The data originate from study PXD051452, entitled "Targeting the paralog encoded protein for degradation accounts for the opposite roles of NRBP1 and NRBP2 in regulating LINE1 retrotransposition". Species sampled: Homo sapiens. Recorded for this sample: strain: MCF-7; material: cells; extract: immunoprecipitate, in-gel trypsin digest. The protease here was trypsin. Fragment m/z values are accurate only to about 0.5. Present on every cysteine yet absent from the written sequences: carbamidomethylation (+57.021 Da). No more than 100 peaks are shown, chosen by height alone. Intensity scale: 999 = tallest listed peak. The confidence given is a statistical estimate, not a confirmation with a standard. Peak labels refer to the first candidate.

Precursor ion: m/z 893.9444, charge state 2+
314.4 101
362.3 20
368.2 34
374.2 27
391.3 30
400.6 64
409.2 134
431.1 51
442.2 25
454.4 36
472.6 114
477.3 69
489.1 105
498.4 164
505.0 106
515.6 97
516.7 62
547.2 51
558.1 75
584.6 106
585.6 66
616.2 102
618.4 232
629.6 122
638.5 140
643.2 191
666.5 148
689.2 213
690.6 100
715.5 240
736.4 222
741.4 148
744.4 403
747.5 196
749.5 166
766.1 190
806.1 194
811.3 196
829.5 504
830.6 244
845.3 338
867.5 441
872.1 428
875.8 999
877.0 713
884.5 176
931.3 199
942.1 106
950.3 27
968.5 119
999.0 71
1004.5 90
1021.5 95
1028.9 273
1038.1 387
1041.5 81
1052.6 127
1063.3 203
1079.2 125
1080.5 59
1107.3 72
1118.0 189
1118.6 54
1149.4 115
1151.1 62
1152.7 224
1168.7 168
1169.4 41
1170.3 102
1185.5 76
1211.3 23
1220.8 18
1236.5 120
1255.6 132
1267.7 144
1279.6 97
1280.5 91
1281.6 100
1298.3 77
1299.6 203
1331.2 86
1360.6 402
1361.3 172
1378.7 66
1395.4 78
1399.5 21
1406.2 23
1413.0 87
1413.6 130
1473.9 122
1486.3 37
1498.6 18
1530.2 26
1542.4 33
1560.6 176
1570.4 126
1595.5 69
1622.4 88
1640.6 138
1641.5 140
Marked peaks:
y3 +NLK	374.2
y4 +D	489.1
y5 +E	618.4
y6 +A	689.2
y10	1118.6
y12 +NQ	1360.6
y13 +L	1473.9
y14 +S	1560.6
b13	1413.6
b15 +NL	1640.6
b4-H2O	409.2
b9-NH3	968.5
b10-H2O	1080.5
b12-NH3	1281.6
b15 isotope	1641.5
Leading candidate: [Delta:H(2)C(2)]-LSSLNQDNSLAEDNLK
Reliability: fairly confident, 90%
Modified residues: an acetaldehyde adduct on the N-terminus
Error: -0.1 ppm
Bond coverage: 9 of 15
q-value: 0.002
Protein: Thyroid receptor-interacting protein 11 (TRIP11, Q15643)
Position in protein: 404-419
Neutral mass: 1785.874 Da